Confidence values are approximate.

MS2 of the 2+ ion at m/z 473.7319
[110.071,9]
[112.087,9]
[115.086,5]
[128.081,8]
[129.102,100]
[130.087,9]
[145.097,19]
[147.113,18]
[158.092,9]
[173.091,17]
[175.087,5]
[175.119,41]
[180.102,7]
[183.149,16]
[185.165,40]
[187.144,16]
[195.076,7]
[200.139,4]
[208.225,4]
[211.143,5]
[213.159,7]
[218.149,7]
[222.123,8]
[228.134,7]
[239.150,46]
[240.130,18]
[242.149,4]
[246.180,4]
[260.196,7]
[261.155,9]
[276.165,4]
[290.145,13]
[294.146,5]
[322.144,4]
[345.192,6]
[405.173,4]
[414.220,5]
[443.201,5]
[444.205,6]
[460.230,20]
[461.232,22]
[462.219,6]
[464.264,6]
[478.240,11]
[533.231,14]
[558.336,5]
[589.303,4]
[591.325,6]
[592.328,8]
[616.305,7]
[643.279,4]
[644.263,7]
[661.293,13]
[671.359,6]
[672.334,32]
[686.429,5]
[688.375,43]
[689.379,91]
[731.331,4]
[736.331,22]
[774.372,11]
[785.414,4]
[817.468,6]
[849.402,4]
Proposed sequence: TALQQDDR
ID confidence: 0.99
Other candidates: none
Modifications: none; Precursor error: -2.5 ppm; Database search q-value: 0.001; Observed mass: 945.449 Da
Identified fragments: 175.12 y1+ | 290.15 y2+ | 405.17 y3+ | 533.23 y4+ | 661.29 y5+ | 774.37 y6+ | 173.09 b2+ | 158.09 y1-NH3+ | 643.28 y5-H2O+ | 644.26 y5-NH3+ | 322.14 y5-H2O++ | 145.10 a2+ | 112.09 imm R-NH3

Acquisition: Enzyme used for proteolysis: trypsin. Precursors were fragmented using HCD; instrument: Q Exactive.